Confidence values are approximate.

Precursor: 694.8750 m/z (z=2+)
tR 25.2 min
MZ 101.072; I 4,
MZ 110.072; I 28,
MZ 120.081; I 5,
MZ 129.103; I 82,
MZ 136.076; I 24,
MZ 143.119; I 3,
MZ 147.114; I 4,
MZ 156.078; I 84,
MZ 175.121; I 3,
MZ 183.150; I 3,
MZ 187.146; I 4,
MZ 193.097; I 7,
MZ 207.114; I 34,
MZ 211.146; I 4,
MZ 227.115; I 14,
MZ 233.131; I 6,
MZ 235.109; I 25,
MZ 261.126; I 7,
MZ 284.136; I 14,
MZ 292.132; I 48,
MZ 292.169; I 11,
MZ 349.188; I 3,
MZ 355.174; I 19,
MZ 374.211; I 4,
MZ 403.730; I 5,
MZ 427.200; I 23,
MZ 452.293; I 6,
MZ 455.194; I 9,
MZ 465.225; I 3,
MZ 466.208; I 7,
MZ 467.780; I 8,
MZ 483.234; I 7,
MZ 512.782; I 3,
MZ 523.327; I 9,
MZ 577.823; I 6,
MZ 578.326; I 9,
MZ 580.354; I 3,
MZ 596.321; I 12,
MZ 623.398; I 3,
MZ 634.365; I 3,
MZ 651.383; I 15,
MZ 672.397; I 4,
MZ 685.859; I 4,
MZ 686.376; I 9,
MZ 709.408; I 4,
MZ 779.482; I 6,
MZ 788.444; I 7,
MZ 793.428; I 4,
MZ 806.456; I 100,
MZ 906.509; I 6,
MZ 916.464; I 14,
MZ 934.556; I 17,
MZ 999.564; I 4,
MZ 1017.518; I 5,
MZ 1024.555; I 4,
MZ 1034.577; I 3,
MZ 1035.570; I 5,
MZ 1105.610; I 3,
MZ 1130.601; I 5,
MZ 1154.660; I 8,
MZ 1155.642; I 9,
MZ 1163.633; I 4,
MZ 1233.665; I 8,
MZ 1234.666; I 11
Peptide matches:
1. SFGYKPLLQAGAH	0.99
Modified residues: none
Chemical formula: C65H97N17O17
Calculated monoisotopic mass: 1387.7248 Da
Mass error: +7.6 ppm
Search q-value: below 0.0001
From protein: Cytochrome C (C3Y92_00815, A0A4P6HFZ0)
Annotation:
y1 +H 156.078
y2 +A 227.115
y3 +G 284.136
y4 +A 355.174
y5 +Q 483.234
y6 +L 596.321
y7 +L 709.408
y8 +P 806.456
y8++ 403.730
y9 +K 934.556
y9++ 467.780
y11++ +GY 577.823
b2 +SF 235.109
b3 +G 292.132
b4 +Y 455.194
b7 +KPL 793.428
b8 +L 906.509
b9 +Q 1034.577
b10 +A 1105.610
b12 +GA 1233.665
y5-NH3 466.208
a2 207.114
a4 427.200
int. PL-CO 183.150
int. PL 211.146
int. YK 292.169
int. GYK 349.188
int. PLLQA 523.327
immonium Q 101.072
immonium H 110.072
immonium F 120.081
immonium Y 136.076
b12 isotope 1234.666

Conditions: The sample: material: cells; genotype: wild type; treatment: electron donor: methanol; dose: 20 mM; medium: sulfate basal medium with cobalt and vitamin B12; time: mid-exponential phase. Proteolysis: trypsin. Instrument: Orbitrap Exploris 480 (fragmentation by HCD).